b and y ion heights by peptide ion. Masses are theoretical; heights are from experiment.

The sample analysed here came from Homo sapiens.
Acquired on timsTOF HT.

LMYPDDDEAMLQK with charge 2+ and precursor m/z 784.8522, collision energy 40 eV
245.132 <63>[b2] 388.255 <100>[y3] 408.195 <87>[b3] 519.296 <48>[y4] 590.333 <57>[y5] 719.376 <44>[y6] 834.403 <80>[y7] 850.329 <80>[b7] 949.430 <40>[y8] 1050.408 <58>[b9]
1064.456 <49>[y9] 1161.509 <70>[y10] 1324.573 <65>[y11]

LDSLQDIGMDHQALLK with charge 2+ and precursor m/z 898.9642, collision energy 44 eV
316.150 <100>[b3] 444.318 <40>[y4] 557.293 <52>[b5] 572.377 <56>[y5] 672.320 <26>[b6] 709.436 <61>[y6] 785.404 <88>[b7] 824.462 <47>[y7] 842.425 <46>[b8] 955.503 <52>[y8]
1012.524 <33>[y9] 1125.609 <35>[y10] 1240.635 <49>[y11] 1537.732 <66>[b14] 1568.810 <36>[y14]

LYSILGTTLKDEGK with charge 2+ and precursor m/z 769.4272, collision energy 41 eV
364.187 <74>[b3] 448.204 <58>[y4] 477.271 <74>[b4] 576.299 <100>[y5] 590.355 <45>[b5] 790.430 <43>[y7] 948.500 <75>[y9] 1061.584 <29>[y10] 1174.668 <67>[y11] 1424.763 <99>[y13]

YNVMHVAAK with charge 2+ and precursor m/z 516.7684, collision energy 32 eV
278.114 <17>[b2] 377.182 <55>[b3] 388.255 <80>[y4] 508.222 <41>[b4] 525.314 <71>[y5] 656.355 <35>[y6] 744.350 <79>[b6] 755.423 <100>[y7] 815.387 <73>[b7] 869.466 <67>[y8]

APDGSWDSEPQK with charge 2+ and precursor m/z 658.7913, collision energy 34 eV
372.224 <96>[y3] 588.299 <96>[y5] 614.257 <100>[b6] 729.284 <60>[b7] 889.405 <39>[y7] 945.358 <80>[b9] 1033.458 <77>[y9] 1042.411 <39>[b10] 1148.485 <40>[y10]

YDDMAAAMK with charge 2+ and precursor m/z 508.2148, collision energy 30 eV
278.153 <99>[y2] 279.098 <53>[b2] 349.190 <24>[y3] 394.124 <100>[b3] 420.228 <67>[y4] 491.265 <29>[y5] 525.165 <43>[b4] 596.202 <40>[b5] 622.305 <54>[y6] 667.239 <51>[b6]
737.332 <20>[y7] 852.359 <37>[y8]

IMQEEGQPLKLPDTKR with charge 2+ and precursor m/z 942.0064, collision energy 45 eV
404.262 <68>[y3] 502.233 <83>[b4] 616.341 <37>[y5] 631.276 <49>[b5] 729.425 <29>[y6] 816.356 <59>[b7] 857.520 <100>[y7] 1067.657 <26>[y9] 1195.716 <57>[y10]

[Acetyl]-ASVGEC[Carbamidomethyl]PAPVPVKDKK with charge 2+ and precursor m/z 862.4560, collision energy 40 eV
300.155 <35>[b3] 357.177 <100>[b4] 486.219 <50>[b5] 518.330 <52>[y4] 813.519 <56>[y7] 981.609 <49>[y9] 1078.662 <74>[y10] 1424.757 <31>[y13]

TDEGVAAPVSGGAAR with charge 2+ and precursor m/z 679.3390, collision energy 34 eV
346.124 <57>[b3] 403.146 <62>[b4] 502.214 <19>[b5] 518.268 <51>[y6] 573.251 <100>[b6] 617.337 <40>[y7] 644.289 <78>[b7] 714.389 <94>[y8] 741.341 <41>[b8] 785.426 <73>[y9]
856.464 <74>[y10] 1012.553 <35>[y12]

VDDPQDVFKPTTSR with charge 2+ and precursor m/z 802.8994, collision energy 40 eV
330.130 <63>[b3] 561.299 <43>[y5] 670.268 <100>[b6] 689.394 <23>[y6] 769.336 <63>[b7] 836.462 <60>[y7] 916.405 <26>[b8] 935.531 <28>[y8] 1050.558 <36>[y9] 1275.669 <33>[y11]

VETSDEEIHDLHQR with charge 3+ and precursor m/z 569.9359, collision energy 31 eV
229.118 <57>[b2] 403.207 <56>[y6 2+] 440.236 <50>[y3] 459.749 <77>[y7 2+] 553.320 <52>[y4] 588.791 <66>[y9 2+] 668.347 <40>[y5] 689.821 <65>[y11 2+] 740.345 <35>[y12 2+] 804.866 <50>[y13 2+]
805.406 <100>[y6] 918.490 <32>[y7] 1047.533 <47>[y8] 1291.603 <25>[y10]